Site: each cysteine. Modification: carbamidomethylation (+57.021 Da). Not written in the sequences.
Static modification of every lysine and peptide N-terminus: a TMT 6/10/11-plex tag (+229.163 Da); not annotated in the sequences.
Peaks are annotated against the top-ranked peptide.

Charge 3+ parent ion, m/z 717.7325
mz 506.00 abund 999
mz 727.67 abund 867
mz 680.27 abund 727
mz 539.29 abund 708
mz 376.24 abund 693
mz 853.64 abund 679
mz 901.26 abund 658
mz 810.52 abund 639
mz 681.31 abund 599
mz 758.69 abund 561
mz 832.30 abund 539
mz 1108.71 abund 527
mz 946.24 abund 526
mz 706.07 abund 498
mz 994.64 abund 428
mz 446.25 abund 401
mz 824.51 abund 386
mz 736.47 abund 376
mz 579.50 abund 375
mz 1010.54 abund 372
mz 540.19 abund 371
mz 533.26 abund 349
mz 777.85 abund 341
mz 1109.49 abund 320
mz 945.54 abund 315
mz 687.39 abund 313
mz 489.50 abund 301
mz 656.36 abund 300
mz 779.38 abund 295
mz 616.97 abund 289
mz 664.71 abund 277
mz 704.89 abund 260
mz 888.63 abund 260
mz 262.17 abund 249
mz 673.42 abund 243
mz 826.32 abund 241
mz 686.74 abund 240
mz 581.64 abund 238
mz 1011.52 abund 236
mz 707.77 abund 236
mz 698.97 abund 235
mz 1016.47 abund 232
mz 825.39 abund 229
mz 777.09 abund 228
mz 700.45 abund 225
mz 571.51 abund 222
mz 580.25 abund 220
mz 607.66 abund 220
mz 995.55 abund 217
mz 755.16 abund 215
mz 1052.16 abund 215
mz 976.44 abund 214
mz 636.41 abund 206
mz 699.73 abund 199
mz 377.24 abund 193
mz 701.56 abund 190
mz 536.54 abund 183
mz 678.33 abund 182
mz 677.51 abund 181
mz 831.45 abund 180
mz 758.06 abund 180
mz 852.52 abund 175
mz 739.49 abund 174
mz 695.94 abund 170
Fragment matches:
* 262.17 = y2 +SR
* 446.25 = y4 +LA
* 533.26 = y5 +S
* 680.27 = y6 +F
* 779.38 = y7 +V
* 994.64 = y10 +GGT
* 571.51 = y11^2+ +F
* 664.71 = y12^2+ +W
* 656.36 = b4
* 824.51 = b6 +PA
* 1010.54 = b7 +W
* 607.66 = b9^2+ +FG
* 636.41 = b10^2+ +G
* 686.74 = b11^2+ +T
* 736.47 = b12^2+ +V
* 853.64 = b14^2+ +FS
* 945.54 = b16^2+ +LA
* 739.49 = y14-H2O^2+
* 825.39 = b6 isotope
* 995.55 = y10 isotope
* 1011.52 = b7 isotope
Leading candidate: ILAEPAWFGGTVFSLASR (confidence 99%)
Modifications: only the fixed ones
Molecular formula: C99[13C]4H156N23[15N]O26
Calculated mass: 2150.1727 Da
Precursor mass error: +1.4 ppm
Explained intensity: 31%
Taxon: Paratrimastix pyriformis
Precursor neutral mass: 2150.176 Da
Order not fixed by the main ion series: I1-E4, P5-A6, L15-A16, S17-R18

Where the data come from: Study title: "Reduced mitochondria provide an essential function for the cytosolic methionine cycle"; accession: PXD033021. The sample analysed here came from Paratrimastix pyriformis. Conditions of this sample: material: cells; tmt channels: differential centrifugation subcellular fractions (LOPIT). Protease for the digest: trypsin. Measured on Orbitrap Fusion (CID). The fragment scans are low resolution (about ±0.5 m/z).